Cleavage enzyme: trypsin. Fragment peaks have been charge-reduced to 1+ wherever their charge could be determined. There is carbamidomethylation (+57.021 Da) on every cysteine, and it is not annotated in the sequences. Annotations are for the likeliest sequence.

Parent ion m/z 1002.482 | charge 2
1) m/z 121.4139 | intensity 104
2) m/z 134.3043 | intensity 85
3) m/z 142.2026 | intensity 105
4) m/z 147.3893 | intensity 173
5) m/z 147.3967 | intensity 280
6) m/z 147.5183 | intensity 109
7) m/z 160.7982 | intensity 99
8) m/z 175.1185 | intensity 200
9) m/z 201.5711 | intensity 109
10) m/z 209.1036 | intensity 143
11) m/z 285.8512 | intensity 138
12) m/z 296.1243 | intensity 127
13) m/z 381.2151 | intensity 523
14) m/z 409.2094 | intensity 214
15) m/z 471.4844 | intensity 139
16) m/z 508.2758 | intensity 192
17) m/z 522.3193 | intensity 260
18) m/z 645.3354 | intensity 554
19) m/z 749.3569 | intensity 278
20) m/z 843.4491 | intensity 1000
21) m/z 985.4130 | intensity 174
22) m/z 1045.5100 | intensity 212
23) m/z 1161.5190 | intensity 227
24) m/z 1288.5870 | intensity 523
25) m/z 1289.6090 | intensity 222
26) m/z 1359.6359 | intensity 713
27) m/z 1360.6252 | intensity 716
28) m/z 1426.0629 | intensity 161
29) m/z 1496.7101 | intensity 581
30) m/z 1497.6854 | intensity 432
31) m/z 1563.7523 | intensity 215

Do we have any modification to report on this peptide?
Yes. Reportable: cyclisation to pyroglutamate on the N-terminus.

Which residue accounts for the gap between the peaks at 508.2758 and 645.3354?
The separation is 137.0596, consistent with histidine (H) at residue mass 137.0589.

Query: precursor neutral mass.
The calculation (m/z − 1.00728) × 2 returns 2002.949 Da.

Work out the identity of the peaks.
175.1185: y1
522.3193: y4
843.4491: y7
1045.5100: y9
1288.5870: y11
1359.6359: y12
1496.7101: y13
296.1243: b3
409.2094: b4
508.2758: b5
645.3354: b6
1161.5190: b11
381.2151: a4
209.1036: HA internal

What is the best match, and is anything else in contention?
[-17.0265]-QPSLVHAQDSDGYTPLHR
Estimated probability: 99%

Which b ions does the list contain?
b3, b4, b5, b6 and b11.